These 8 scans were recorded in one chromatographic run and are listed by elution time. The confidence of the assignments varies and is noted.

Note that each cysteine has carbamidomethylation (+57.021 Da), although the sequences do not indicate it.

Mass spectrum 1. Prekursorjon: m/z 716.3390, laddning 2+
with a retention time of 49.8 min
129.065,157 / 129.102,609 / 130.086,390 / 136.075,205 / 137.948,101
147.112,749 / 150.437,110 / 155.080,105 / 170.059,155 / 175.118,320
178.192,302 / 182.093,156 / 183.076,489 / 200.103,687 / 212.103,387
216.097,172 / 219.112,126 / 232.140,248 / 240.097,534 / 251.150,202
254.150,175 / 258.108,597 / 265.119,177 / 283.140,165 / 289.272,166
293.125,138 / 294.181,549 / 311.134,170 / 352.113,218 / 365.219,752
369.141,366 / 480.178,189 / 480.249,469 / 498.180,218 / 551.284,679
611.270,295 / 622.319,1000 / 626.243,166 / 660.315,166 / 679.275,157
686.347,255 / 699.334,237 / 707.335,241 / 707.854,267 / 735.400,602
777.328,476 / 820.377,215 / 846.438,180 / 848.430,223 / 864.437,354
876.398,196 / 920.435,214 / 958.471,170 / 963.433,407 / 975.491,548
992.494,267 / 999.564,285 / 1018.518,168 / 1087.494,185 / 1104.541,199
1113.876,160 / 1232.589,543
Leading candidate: AQQ[-17.0265]EQELAADAFK
ID confidence: toss-up
Competing matches: AQQEQ[-17.0265]ELAADAFK - long shot
These differ only in where the modification sits.
Interpreted peaks for the first candidate: {"y1-H2O": 129.102, "y1-NH3": 130.086, "y1": 147.112, "b2-H2O": 182.093, "b2-NH3": 183.076, "b2": 200.103, "QQ[-17.0265]-CO internal": 212.103, "AF internal": 219.112, "QQ[-17.0265] internal": 240.097, "EQ internal": 258.108, "a3": 283.140, "b3-H2O": 293.125, "y2": 294.181, "b3": 311.134, "y3": 365.219, "QQ[-17.0265]E internal": 369.141, "y4": 480.249, "Q[-17.0265]EQE internal": 498.180, "y5": 551.284, "y6": 622.319, "b6-H2O": 679.275, "p-H2O++": 707.335, "y7": 735.400, "y8-H2O": 846.438, "y8": 864.437, "y9-NH3": 975.491, "y9": 992.494, "y10-NH3": 1104.541, "y11": 1232.589}

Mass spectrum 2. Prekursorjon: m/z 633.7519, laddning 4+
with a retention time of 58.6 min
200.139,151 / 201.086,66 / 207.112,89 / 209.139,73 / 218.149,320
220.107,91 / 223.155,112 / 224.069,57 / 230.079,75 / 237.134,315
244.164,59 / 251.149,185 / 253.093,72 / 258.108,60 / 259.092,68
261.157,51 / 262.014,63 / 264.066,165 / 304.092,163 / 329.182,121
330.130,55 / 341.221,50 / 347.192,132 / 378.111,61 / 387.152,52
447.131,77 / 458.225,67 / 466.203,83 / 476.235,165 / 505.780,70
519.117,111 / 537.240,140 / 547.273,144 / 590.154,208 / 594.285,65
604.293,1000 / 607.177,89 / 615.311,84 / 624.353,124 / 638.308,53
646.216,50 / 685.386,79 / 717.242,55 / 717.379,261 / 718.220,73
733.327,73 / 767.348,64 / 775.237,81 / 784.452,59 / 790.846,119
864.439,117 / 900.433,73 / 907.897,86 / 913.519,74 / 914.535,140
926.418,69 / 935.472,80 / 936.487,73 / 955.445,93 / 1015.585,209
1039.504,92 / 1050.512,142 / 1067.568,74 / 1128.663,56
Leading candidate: VHNDAQSFDYDHDAFLGAEEAK and an iron(III) ion in place of three protons (+52.911 Da), position not fixed by the fragments
ID confidence: very likely
Interpreted peaks: {"y2-H2O": 200.139, "AE internal": 201.086, "a2": 209.139, "y2": 218.149, "b2": 237.134, "DH internal": 253.093, "GAE internal": 258.108, "EE internal": 259.092, "FL internal": 261.157, "y3-H2O": 329.182, "AEE internal": 330.130, "y3": 347.192, "GAEE internal": 387.152, "y4-H2O": 458.225, "y4": 476.235, "b4": 519.117, "y5": 547.273, "b5": 590.154, "y11++": 594.285, "y6": 604.293, "y7": 717.379, "b6": 718.220, "y13++": 733.327, "y14++": 790.846, "y8": 864.439, "y16++": 907.897, "y9": 935.472, "y10": 1050.512}

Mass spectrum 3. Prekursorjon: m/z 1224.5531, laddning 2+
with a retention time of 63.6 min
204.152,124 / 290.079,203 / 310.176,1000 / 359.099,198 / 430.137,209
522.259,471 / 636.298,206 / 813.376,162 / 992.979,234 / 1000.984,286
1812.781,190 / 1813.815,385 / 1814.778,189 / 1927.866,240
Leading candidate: CESAPGCGVWQRPVIDNPN[+0.9840]YK
ID confidence: very likely
Interpreted peaks: {"b2": 290.079, "y2": 310.176, "b3-H2O": 359.099, "b4-H2O": 430.137, "y4": 522.259, "y5": 636.298, "y17++": 1000.984}

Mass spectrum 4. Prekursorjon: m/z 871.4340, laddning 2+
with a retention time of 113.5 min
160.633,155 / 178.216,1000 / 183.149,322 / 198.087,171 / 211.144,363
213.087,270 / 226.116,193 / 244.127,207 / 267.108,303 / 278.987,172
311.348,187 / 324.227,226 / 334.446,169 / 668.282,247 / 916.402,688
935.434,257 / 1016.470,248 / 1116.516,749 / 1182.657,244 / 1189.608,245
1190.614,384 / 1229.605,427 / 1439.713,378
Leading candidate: GASSPLITVFTDDKGAY
ID confidence: very likely
Interpreted peaks: {"b3-H2O": 198.087, "PLI internal": 324.227, "y6": 668.282, "y8": 916.402, "y10": 1116.516, "b12": 1189.608, "y11": 1229.605, "y13": 1439.713}

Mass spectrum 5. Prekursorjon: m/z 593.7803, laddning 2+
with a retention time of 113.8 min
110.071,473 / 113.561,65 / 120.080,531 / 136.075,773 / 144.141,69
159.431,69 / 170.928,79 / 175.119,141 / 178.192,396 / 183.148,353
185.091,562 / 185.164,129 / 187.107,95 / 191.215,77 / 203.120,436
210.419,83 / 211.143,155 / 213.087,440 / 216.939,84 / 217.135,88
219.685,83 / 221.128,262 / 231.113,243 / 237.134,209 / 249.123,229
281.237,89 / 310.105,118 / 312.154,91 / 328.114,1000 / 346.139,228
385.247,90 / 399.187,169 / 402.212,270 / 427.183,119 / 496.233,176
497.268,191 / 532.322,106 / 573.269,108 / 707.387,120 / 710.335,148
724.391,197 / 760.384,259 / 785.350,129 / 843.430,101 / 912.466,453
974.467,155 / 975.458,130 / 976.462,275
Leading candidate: DPDVNMLHVF
ID confidence: long shot
Interpreted peaks: {"immonium H": 110.071, "immonium F": 120.080, "a2": 185.091, "b2": 213.087, "b3-H2O": 310.105, "PDV internal": 312.154, "b3": 328.114, "a4": 399.187, "y3": 402.212, "b4": 427.183, "NMLH internal": 496.233, "y6": 760.384, "b7": 785.350, "y8": 974.467}

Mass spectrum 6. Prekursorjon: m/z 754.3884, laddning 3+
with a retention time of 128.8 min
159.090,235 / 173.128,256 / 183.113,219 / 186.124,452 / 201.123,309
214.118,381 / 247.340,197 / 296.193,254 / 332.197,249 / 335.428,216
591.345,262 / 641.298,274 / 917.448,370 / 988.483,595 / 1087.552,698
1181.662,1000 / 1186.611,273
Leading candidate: LSLNLYENQVVSFLGHN[+0.9840]GAGK
ID confidence: very likely
Interpreted peaks: {"a2": 173.128, "b2-H2O": 183.113, "y2-H2O": 186.124, "b2": 201.123, "b3-H2O": 296.193, "y4": 332.197, "y7": 641.298, "y17++": 917.448, "y10": 988.483, "y11": 1087.552, "y12": 1186.611}

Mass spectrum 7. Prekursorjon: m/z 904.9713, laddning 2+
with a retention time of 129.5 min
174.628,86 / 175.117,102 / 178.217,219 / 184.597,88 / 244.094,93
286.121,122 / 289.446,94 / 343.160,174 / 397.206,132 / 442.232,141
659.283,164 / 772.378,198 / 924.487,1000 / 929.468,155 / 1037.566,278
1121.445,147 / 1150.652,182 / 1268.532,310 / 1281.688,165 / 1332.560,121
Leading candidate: PGMLEMLLPGQPEAVAR
ID confidence: very likely
Interpreted peaks: {"y1": 175.117, "b3": 286.121, "PEAV internal": 397.206, "b6": 659.283, "b7": 772.378, "y9": 924.487, "y10": 1037.566, "y11": 1150.652, "y12": 1281.688}

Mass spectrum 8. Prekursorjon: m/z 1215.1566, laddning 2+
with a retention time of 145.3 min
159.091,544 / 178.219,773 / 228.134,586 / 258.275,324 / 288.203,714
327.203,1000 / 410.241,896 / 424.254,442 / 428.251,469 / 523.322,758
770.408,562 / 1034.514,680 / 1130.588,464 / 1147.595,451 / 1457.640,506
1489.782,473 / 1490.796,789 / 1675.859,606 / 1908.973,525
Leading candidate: SPLLTQLWATAVLGSLSGTEDIR picked at isotope +1
ID confidence: toss-up
Interpreted peaks: {"immonium W": 159.091, "y2": 288.203, "y10": 1034.514, "y11": 1147.595, "y15": 1489.782, "y15 isotope": 1490.796, "y16": 1675.859}

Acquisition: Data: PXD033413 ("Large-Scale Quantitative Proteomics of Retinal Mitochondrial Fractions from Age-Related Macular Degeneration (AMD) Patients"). The sample derives from Homo sapiens. Conditions of this sample: material: retinal pigment epithelium, organelle-enriched fraction; clinical group: early AMD (Minnesota Grading System stage 2). Cleavage enzyme: trypsin. The instrument was Orbitrap Fusion Lumos.